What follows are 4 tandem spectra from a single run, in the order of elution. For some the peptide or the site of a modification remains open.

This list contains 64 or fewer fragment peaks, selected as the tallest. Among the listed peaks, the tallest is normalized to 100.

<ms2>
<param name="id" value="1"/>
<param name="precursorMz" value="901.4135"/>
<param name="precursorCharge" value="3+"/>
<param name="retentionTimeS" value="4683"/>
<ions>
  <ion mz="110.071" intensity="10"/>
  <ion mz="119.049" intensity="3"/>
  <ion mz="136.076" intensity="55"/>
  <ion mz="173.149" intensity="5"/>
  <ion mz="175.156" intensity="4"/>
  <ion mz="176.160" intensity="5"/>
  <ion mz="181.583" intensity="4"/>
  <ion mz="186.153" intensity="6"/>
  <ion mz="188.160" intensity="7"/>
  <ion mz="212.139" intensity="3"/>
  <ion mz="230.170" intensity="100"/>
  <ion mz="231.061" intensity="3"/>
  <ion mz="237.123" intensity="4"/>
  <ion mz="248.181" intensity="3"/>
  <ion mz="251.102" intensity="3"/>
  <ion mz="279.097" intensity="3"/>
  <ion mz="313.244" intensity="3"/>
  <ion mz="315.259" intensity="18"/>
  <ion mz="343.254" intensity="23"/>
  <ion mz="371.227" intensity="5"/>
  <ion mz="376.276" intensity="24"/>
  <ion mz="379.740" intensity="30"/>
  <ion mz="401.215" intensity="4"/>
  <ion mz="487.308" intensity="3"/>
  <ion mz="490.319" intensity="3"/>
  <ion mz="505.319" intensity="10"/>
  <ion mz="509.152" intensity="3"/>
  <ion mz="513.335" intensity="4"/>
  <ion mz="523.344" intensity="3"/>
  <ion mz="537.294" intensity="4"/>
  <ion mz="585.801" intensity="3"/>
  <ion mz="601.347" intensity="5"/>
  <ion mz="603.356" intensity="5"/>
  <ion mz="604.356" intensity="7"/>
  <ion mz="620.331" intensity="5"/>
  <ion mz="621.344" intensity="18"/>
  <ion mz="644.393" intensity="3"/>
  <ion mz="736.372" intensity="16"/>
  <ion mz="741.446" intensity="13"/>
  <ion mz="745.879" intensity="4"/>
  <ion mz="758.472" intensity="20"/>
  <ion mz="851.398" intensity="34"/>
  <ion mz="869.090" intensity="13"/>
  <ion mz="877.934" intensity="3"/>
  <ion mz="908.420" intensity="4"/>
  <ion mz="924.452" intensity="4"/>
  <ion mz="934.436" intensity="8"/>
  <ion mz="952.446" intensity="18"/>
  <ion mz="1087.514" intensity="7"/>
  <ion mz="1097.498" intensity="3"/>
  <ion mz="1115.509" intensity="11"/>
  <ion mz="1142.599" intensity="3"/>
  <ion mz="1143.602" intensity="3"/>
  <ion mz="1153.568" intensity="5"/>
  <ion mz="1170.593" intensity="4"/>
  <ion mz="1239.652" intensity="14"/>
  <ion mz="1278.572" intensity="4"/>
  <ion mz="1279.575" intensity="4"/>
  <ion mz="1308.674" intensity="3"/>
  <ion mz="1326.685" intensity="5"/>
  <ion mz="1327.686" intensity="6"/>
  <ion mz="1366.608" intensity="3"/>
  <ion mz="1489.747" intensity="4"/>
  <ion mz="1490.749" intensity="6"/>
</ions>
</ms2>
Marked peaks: {"y1 +K[TMT6plex]": 376.276, "y2 +E": 505.319, "y4 +PR": 758.472, "y4++": 379.740, "y7++ +GEE": 537.294, "b1 +[TMT6plex]-L": 343.254, "b3 +YD": 621.344, "b4 +D": 736.372, "b5 +D": 851.398, "b6 +T": 952.446, "b7 +Y": 1115.509, "b8 +Y": 1278.572, "y2-H2O": 487.308, "y3-NH3": 644.393, "y4-NH3": 741.446, "y4-NH3++": 371.227, "y8-H3PO4": 1142.599, "y9-H3PO4": 1239.652, "y9-H3PO4++": 620.331, "y10-H3PO4": 1326.685, "y11-H3PO4": 1489.747, "b6-H2O": 934.436, "b7-H2O": 1097.498, "a1": 315.259, "a6": 924.452, "a7": 1087.514, "DD internal": 231.061, "YS internal": 251.102, "YD internal": 279.097, "YDDD internal": 509.152, "imm(Y)": 136.076, "whole tag": 230.170, "y8-H3PO4 isotope": 1143.602, "b8 isotope": 1279.575, "y10-H3PO4 isotope": 1327.686, "y11-H3PO4 isotope": 1490.749}
Peptide candidates:
1) [TMT6plex]-LYDDDTYYSPS[Phospho]GEEPREK[TMT6plex] (confident)

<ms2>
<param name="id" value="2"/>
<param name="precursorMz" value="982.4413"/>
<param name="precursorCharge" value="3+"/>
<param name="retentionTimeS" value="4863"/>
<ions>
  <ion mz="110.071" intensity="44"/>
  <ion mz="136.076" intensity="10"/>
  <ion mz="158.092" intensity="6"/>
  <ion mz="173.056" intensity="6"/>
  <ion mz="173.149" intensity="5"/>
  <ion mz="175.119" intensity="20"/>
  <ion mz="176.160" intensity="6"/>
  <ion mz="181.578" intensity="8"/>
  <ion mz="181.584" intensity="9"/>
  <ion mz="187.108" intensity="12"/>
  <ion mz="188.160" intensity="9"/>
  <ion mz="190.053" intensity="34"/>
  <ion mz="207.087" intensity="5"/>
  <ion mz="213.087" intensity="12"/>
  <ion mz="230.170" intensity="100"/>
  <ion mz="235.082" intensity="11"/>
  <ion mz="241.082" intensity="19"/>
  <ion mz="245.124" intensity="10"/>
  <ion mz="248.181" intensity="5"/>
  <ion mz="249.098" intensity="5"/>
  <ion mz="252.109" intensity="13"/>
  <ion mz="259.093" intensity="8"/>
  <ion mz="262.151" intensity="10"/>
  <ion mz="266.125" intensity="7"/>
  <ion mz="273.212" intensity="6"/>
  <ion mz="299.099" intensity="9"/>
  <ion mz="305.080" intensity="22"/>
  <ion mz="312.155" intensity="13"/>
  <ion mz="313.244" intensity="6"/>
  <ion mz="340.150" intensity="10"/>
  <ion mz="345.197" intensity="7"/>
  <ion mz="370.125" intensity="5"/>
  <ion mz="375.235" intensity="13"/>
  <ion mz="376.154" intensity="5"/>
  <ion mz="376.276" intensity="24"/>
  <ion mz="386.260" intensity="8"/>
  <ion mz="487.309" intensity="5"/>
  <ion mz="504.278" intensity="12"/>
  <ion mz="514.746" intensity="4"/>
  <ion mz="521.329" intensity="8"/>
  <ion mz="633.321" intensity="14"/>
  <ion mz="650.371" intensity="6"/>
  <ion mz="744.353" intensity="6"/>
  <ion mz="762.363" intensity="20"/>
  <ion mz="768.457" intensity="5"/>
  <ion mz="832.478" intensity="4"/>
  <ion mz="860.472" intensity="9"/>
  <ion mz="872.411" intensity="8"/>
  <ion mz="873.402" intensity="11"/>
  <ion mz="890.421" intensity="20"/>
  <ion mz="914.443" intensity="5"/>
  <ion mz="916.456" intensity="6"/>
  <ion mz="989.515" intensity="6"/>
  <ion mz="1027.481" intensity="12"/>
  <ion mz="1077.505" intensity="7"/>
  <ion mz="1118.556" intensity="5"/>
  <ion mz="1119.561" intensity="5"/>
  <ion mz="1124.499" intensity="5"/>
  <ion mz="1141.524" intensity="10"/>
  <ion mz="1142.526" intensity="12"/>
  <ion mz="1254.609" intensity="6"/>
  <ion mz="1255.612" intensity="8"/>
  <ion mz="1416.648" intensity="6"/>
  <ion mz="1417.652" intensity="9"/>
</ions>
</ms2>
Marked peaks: {"y1 +R": 175.119, "y2 +S": 262.151, "y3 +I": 375.235, "y4 +E": 504.278, "y5 +E": 633.321, "y6 +E": 762.363, "y7 +Q": 890.421, "y8 +H": 1027.481, "y9 +N": 1141.524, "y10 +L": 1254.609, "b1 +[Acetyl]-M[Oxidation]": 190.053, "b2 +D": 305.080, "y1-NH3": 158.092, "y2-NH3": 245.124, "y6-H2O": 744.353, "y7-H2O": 872.411, "y7-NH3": 873.402, "y9-NH3": 1124.499, "b2-CH4SO": 241.082, "b3-CH4SO": 340.150, "b5-CH4SO": 860.472, "b6-CH4SO": 989.515, "b7-CH4SO": 1118.556, "a3": 376.154, "NH internal": 252.109, "EE internal": 259.093, "HQ internal": 266.125, "K[TMT6plex]E internal": 487.309, "YK[TMT6plex] internal": 521.329, "YK[TMT6plex]E internal": 650.371, "imm(H)": 110.071, "imm(Y)": 136.076, "whole tag": 230.170, "b7-CH4SO isotope": 1119.561, "y9 isotope": 1142.526, "y10 isotope": 1255.612}
Peptide candidates:
1) [Acetyl]-M[Oxidation]DVYK[TMT6plex]EENS[Phospho]DLLNHQEEEISR (leaning)
2) [Acetyl]-M[Oxidation]DVY[Phospho]K[TMT6plex]EENSDLLNHQEEEISR (doubtful)

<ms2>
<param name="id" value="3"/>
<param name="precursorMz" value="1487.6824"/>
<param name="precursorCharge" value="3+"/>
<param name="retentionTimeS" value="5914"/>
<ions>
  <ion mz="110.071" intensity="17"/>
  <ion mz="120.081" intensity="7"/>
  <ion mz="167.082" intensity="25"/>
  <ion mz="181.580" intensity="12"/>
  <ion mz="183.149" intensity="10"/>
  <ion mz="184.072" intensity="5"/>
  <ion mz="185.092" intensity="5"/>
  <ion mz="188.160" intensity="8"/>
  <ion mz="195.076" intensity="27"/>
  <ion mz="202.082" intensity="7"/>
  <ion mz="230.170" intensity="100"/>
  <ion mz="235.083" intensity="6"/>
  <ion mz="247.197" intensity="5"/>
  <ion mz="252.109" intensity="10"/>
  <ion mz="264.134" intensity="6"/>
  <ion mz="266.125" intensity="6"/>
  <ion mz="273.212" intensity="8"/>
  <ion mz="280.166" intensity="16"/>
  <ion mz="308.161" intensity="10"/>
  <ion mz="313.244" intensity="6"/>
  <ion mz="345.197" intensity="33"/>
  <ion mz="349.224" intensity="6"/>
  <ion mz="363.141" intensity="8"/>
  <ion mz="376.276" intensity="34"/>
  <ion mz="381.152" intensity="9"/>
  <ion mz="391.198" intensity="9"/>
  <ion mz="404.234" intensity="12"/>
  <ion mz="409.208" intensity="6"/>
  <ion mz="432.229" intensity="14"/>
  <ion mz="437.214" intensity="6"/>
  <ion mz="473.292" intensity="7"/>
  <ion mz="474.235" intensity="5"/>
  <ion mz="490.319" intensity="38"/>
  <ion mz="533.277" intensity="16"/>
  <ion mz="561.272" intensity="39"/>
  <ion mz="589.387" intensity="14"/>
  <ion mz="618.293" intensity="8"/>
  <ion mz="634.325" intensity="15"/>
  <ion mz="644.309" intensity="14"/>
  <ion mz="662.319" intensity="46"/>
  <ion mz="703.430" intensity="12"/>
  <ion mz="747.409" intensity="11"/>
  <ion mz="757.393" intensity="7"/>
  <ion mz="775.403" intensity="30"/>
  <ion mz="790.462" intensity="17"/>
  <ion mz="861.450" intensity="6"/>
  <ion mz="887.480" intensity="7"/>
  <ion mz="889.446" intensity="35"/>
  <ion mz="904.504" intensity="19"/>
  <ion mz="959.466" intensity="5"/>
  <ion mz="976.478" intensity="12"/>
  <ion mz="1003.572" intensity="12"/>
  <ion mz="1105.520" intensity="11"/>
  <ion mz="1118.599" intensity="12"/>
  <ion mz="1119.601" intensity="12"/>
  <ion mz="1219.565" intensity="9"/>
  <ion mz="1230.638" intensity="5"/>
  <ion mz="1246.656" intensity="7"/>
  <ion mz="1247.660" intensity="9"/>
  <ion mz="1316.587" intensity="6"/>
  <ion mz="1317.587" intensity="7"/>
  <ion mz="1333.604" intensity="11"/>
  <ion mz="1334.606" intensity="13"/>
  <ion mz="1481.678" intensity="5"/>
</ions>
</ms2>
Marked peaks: {"y1 +K[TMT6plex]": 376.276, "y2 +N": 490.319, "y3 +V": 589.387, "y4 +N": 703.430, "y5 +S": 790.462, "y6 +N": 904.504, "y7 +V": 1003.572, "y8 +D": 1118.599, "y9 +Q": 1246.656, "b1 +[TMT6plex]-D": 345.197, "b2 +S": 432.229, "b3 +E": 561.272, "b4 +T": 662.319, "b5 +L": 775.403, "b6 +N": 889.446, "b7 +S": 976.478, "b8 +E": 1105.520, "b9 +N": 1219.565, "b10 +N": 1333.604, "y2-NH3": 473.292, "y6-NH3": 887.480, "b4-H2O": 644.309, "b5-H2O": 757.393, "b10-NH3": 1316.587, "a2": 404.234, "a3": 533.277, "a4": 634.325, "a5": 747.409, "a6": 861.450, "prec-H2O+++": 1481.678, "NS-H2O internal": 184.072, "NS internal": 202.082, "NH internal": 252.109, "HQ internal": 266.125, "ENH-H2O internal": 363.141, "ENH internal": 381.152, "imm(H)": 110.071, "imm(F)": 120.081, "whole tag": 230.170, "y8 isotope": 1119.601, "y9 isotope": 1247.660, "b10-NH3 isotope": 1317.587, "b10 isotope": 1334.606}
Peptide candidates:
1) [TMT6plex]-DSETLNSENNFVQGNS[Phospho]LPS[Phospho]PITTENHQDVNSNVNK[TMT6plex] (tentative)
2) [TMT6plex]-DSETLNSENNFVQGNSLPS[Phospho]PIT[Phospho]TENHQDVNSNVNK[TMT6plex] (doubtful)
3) [TMT6plex]-DSETLNSENNFVQGNSLPS[Phospho]PITT[Phospho]ENHQDVNSNVNK[TMT6plex] (doubtful)
4) [TMT6plex]-DSETLNSENNFVQGNS[Phospho]LPSPIT[Phospho]TENHQDVNSNVNK[TMT6plex] (doubtful)

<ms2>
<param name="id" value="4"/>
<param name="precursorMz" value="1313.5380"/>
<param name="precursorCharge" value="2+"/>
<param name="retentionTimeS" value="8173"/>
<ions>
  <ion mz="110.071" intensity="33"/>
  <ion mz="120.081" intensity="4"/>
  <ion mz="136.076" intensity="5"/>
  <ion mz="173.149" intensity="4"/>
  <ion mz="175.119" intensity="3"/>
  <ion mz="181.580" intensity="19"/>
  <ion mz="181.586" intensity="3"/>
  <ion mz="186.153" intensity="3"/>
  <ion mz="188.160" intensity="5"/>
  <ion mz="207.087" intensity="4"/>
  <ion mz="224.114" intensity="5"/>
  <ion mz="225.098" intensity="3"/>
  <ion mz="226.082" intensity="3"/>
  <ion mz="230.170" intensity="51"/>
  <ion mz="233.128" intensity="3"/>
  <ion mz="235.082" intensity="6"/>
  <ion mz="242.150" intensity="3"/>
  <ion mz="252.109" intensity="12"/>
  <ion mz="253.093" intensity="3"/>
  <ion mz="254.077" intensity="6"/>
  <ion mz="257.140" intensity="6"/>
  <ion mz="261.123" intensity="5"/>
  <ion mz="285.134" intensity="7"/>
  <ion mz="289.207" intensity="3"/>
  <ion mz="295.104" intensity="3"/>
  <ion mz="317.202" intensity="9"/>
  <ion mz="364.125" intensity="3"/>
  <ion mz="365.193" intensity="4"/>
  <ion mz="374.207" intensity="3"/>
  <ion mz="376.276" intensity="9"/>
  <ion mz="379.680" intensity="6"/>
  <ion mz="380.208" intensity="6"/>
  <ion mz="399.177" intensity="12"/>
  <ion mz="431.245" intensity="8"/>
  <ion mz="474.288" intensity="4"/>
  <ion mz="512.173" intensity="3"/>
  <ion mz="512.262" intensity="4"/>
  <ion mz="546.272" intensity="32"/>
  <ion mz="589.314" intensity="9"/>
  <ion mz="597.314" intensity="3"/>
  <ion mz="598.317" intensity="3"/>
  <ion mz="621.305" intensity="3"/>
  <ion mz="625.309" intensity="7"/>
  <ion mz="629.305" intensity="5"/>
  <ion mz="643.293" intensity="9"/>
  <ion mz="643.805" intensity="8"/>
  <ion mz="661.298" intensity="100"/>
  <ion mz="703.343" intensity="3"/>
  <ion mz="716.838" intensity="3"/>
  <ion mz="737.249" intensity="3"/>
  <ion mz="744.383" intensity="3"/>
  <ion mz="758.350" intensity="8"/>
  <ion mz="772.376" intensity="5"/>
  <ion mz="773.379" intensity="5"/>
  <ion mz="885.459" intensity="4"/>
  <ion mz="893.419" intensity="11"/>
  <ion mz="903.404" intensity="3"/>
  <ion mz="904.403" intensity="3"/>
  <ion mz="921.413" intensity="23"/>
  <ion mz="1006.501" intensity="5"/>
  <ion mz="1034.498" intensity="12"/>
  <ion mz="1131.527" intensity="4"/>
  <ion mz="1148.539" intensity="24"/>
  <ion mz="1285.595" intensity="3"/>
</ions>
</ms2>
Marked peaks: {"b1 +[TMT6plex]-S": 317.202, "b2 +N": 431.245, "b3 +D": 546.272, "b4 +D": 661.298, "b5 +P": 758.350, "b6 +Y": 921.413, "b7 +I": 1034.498, "b8 +N": 1148.539, "b9 +H": 1285.595, "b10++ +F": 716.838, "b11++ +L": 773.379, "b4-H2O": 643.293, "b6-H2O": 903.404, "a1": 289.207, "a6": 893.419, "a7": 1006.501, "NH-CO internal": 224.114, "PY-CO internal": 233.128, "IQ internal": 242.150, "NH internal": 252.109, "HF-CO internal": 257.140, "PY internal": 261.123, "HF internal": 285.134, "INH internal": 365.193, "PYI internal": 374.207, "NHF internal": 399.177, "INHF internal": 512.262, "PYINH internal": 625.309, "PYINHF internal": 772.376, "imm(H)": 110.071, "imm(F)": 120.081, "imm(Y)": 136.076, "whole tag": 230.170}
Peptide candidates:
1) [TMT6plex]-SNDDPYINHFLIQNS[Phospho]SDS[Phospho]GN (tentative)
2) [TMT6plex]-SNDDPYINHFLIQNSS[Phospho]DS[Phospho]GN (doubtful)
3) [TMT6plex]-SNDDPYINHFLIQNS[Phospho]S[Phospho]DSGN (doubtful)

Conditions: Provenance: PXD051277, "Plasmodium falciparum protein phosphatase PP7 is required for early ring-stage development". Biological source: Plasmodium falciparum 3D7. Experimental condition: strain: 3D7 DiCre PP7-HA:loxP; material: schizonts (saponin-lysed parasite pellet); medium: RPMI 1640 with Albumax II in human erythrocytes; extract: SMOAC phosphopeptide enrichment, basic reversed-phase fractionation; tmt channels: vehicle (DMSO) vs rapamycin-induced PP7 disruption, 5 each; fraction: fraction 4. The digest was prepared with trypsin. Fragmentation by HCD; spectra measured on Orbitrap Eclipse.